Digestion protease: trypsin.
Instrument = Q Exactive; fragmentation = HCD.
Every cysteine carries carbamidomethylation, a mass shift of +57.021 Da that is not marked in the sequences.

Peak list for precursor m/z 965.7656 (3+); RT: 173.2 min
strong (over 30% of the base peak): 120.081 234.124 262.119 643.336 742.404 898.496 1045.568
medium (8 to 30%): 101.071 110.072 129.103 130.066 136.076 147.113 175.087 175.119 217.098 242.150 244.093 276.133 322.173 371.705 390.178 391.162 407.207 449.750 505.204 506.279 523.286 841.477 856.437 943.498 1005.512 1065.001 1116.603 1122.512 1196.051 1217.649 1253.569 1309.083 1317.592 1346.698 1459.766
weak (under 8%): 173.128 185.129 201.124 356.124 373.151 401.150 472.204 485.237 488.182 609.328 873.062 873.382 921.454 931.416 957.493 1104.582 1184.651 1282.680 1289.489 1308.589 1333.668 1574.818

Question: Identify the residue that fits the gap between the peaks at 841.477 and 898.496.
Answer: Gap of 57.019 observed, consistent with residue mass 57.021 for glycine (G).

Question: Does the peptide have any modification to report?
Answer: No.

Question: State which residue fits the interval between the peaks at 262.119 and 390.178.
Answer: Gap 128.059: glutamine (Q), residue mass 128.059.

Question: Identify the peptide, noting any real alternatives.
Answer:
#1 NFQDFDCQEHDIETAFGVVHVTMR	0.99

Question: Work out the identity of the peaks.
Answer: imm(Q) = 101.071; imm(H) = 110.072; imm(F) = 120.081; internal-VT-CO = 173.128; y1 = 175.119; internal-VT = 201.124; a2 = 234.124; internal-QD = 244.093; b2 = 262.119; internal-FQ = 276.133; y5++ = 322.173; y6++ = 371.705; b3-NH3 = 373.151; b3 = 390.178; internal-FQD = 391.162; y3 = 407.207; y8++ = 449.750; b4-NH3 = 488.182; b4 = 505.204; y4 = 506.279; y9++ = 523.286; y11++ = 609.328; y5 = 643.336; y6 = 742.404; y7 = 841.477; y15++ = 856.437; y8 = 898.496; y9 = 1045.568; y18++ = 1065.001; y10 = 1116.603; y19++ = 1122.512; y20++ = 1196.051; y11 = 1217.649; y21++ = 1253.569; y22-H2O++ = 1308.589; y22-NH3++ = 1309.083; y22++ = 1317.592; y12 = 1346.698; y13 = 1459.766; y14 = 1574.818

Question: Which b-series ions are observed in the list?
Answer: b2, b3 and b4.

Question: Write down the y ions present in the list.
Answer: y1, y3, y4, y5, y6, y7, y8, y9, y10, y11, y12, y13, y14, y15, y18, y19, y20, y21 and y22.

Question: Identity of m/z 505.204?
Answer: For m/z 505.204, the assignment is b4: the first 4 residues (NFQD), charge 1+.

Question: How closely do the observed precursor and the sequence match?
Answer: The theoretical m/z is 965.7657, which gives an error of -0.1 ppm.